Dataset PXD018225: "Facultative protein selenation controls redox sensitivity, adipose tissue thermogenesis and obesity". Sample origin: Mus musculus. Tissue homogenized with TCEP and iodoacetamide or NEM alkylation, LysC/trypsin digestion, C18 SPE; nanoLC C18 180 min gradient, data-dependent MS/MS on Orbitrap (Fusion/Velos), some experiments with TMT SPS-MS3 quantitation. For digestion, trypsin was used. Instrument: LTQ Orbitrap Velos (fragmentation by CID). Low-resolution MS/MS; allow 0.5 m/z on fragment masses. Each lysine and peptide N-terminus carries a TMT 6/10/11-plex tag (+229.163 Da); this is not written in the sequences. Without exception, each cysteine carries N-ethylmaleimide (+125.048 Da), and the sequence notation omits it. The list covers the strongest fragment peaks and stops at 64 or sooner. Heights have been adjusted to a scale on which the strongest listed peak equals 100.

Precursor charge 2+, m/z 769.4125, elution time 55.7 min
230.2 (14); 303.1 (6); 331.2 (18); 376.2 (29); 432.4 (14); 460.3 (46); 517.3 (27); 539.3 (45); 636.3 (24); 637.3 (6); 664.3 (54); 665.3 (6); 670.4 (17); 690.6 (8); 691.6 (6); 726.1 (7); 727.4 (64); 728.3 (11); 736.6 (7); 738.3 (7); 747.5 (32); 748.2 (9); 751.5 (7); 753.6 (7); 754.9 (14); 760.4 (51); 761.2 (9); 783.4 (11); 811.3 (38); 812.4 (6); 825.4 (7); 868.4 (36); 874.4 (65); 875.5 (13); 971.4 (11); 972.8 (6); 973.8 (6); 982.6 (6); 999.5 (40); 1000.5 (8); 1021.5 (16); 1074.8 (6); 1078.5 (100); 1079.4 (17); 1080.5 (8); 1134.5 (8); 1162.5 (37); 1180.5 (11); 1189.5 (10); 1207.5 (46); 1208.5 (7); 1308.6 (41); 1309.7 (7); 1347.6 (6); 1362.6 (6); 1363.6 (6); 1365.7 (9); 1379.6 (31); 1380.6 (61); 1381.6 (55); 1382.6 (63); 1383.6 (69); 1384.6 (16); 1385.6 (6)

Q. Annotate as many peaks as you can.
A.
y1 +K: 376.2
y2 +Y: 539.3
y3 +M: 670.4
y4 +G: 727.4
y5 +F: 874.4
y6 +F: 1021.5
y7 +G: 1078.5
y8 +E: 1207.5
b1 +T: 331.2
b2 +E: 460.3
b3 +G: 517.3
b4 +F: 664.3
b5 +F: 811.3
b6 +G: 868.4
b7 +M: 999.5
b8 +Y: 1162.5
y8-18: 1189.5
a1: 303.1
a2: 432.4
a4: 636.3
a5: 783.4
a7: 971.4
a8: 1134.5
p-18^2: 760.4
b4 M+1: 665.3
y4 M+1: 728.3
b5 M+1: 812.4
y5 M+1: 875.5
b7 M+1: 1000.5
y7 M+1: 1079.4
y8 M+1: 1208.5

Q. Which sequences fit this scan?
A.
1. TEGFFGMYK (99%)

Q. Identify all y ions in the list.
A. y1, y2, y3, y4, y5, y6, y7 and y8.

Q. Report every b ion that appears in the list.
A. b1, b2, b3, b4, b5, b6, b7 and b8.

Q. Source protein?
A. Solute carrier family 25 member 35 (Slc25a35, Q5SWT3), residues 260 to 268.